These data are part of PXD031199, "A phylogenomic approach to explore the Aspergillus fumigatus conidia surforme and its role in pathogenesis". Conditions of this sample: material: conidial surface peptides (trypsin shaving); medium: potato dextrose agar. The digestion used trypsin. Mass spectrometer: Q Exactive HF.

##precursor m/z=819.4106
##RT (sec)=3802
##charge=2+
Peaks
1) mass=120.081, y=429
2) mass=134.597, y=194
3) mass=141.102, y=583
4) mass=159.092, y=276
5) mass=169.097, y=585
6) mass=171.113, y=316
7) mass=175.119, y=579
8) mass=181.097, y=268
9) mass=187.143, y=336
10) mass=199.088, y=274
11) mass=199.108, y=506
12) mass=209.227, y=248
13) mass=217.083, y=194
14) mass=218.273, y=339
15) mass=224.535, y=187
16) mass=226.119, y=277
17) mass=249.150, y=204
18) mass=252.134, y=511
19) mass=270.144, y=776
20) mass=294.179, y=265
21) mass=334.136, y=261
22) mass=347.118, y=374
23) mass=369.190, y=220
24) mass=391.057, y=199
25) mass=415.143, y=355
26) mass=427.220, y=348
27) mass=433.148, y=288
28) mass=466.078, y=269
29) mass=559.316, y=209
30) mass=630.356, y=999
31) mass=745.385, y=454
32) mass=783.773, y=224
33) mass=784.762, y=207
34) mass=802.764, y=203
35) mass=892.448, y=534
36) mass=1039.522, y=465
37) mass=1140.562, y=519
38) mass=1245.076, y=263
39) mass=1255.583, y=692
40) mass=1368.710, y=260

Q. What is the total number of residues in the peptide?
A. Peptide length = 15 residues.

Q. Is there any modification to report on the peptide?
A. No, there is none to report.

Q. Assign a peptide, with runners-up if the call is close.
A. APTIDTFFDAIAAER (confidence 99%)

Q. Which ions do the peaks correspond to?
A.
175.12  y1 +R
559.32  y5
630.36  y6 +A
745.39  y7 +D
892.45  y8 +F
1039.52  y9 +F
1140.56  y10 +T
1255.58  y11 +D
169.10  b2 +AP
270.14  b3 +T
252.13  b3-H2O
141.10  a2
171.11  internal PT-CO
181.10  internal PT-H2O
199.11  internal PT
217.08  internal DT
334.14  internal FDA
427.22  internal PTID
120.08  imm F

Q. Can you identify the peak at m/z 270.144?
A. The signal at m/z 270.144 is annotated b3: the first 3 residues (APT), charge 1+.

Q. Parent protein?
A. NACHT domain protein (AFUA_1G01490, Q4WKS1, Aspergillus fumigatus), residues 10 to 24.